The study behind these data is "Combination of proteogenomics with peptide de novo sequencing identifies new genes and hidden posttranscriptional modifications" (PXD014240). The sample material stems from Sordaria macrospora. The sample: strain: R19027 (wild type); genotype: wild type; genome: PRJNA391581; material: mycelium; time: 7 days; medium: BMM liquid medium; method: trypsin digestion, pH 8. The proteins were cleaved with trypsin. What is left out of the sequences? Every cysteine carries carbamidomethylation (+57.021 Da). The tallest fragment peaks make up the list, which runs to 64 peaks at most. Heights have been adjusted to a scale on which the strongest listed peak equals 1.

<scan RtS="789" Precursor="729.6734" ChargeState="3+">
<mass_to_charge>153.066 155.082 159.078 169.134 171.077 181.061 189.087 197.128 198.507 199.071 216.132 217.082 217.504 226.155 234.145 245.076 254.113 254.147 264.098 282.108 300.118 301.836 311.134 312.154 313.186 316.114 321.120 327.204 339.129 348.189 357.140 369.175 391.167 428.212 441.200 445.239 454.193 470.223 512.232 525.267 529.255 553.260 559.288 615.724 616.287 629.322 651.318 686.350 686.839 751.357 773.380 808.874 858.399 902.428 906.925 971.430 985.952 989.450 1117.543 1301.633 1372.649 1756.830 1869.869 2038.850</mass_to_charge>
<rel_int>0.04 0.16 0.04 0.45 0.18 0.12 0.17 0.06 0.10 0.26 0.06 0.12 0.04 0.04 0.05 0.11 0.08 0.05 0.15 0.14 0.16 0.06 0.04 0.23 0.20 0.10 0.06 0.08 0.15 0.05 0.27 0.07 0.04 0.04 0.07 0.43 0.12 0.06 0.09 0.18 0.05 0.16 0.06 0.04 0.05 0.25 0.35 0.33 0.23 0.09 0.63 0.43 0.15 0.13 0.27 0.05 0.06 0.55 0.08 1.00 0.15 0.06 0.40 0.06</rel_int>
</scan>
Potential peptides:
- ESTGPVDEAPSKSESGPSPNSK (0.99)
Theoretical neutral mass: 2185.9975 Da
Error: +0.4 ppm
Bond coverage: 17 of 21
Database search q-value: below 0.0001
From protein: GATA-type domain-containing protein (SMACR_04791, A0A8S9A8Q8)
Position in protein: 44-65
Explained peaks:
y2	234.145
y3	348.189
y4	445.239
y6	629.322
y7	686.350
y8	773.380
y9	902.428
y10	989.450
y11	1117.543
y11²⁺	559.288
y13	1301.633
y13²⁺	651.318
y14	1372.649
y14²⁺	686.839
y15²⁺	751.357
y16²⁺	808.874
y17²⁺	858.399
y18²⁺	906.925
y19	1869.869
y20²⁺	985.952
b2	217.082
y2-H2O	216.132
y4-NH3	428.212
y10-H2O	971.430
b2-H2O	199.071
b3-H2O	300.118
b4-H2O	357.140
b5-H2O	454.193
b6-H2O	553.260
a2	189.087
int(GP)	155.082
int(TG)	159.078
int(PV-CO)	169.134
int(PV)	197.128
int(DE)	245.076
int(GPV)	254.147
int(PVD)	312.154
int(PSK)	313.186
int(DEA)	316.114
int(GPVD)	369.175
int(PVDE)	441.200
int(PVDEA)	512.232
int(PSKSES)	616.287